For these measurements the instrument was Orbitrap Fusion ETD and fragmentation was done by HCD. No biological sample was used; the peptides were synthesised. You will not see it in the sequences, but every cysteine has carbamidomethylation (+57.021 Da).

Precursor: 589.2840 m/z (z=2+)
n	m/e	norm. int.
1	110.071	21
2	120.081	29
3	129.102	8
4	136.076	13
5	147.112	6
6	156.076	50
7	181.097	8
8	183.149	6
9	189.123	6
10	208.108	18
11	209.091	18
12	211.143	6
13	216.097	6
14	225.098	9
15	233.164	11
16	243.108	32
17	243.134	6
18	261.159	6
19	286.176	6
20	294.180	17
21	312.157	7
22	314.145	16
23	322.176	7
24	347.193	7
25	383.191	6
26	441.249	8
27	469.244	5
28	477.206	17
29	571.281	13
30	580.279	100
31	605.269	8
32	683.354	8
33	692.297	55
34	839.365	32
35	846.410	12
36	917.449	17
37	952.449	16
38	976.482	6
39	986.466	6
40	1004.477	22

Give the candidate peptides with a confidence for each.
QPIFSQYASH
How sure: very strong

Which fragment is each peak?
H immonium (110.07), F immonium (120.08), Y immonium (136.08), y1 (156.08), internal PI-CO (183.15), b2-H2O (208.11), b2-NH3 (209.09), internal PI (211.14), internal SQ (216.10), y2-H2O (225.10), internal IF-CO (233.16), y2 (243.11), internal IF (261.16), y3 (314.15), b3-NH3 (322.18), b4-NH3 (469.24), y4 (477.21), precursor-H2O^2 (580.28), y5 (605.27), b6-H2O (683.35), y6 (692.30), y7 (839.37), b7-H2O (846.41), b8-H2O (917.45), y8 (952.45), b9-H2O (1004.48)

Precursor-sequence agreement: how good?
Referenced to the computed m/z of 589.2855, the error is -2.5 ppm.

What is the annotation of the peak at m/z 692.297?
m/z 692.297: y6, the last 6 residues (SQYASH), charge 1+.

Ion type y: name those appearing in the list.
y1, y2, y3, y4, y5, y6, y7 and y8.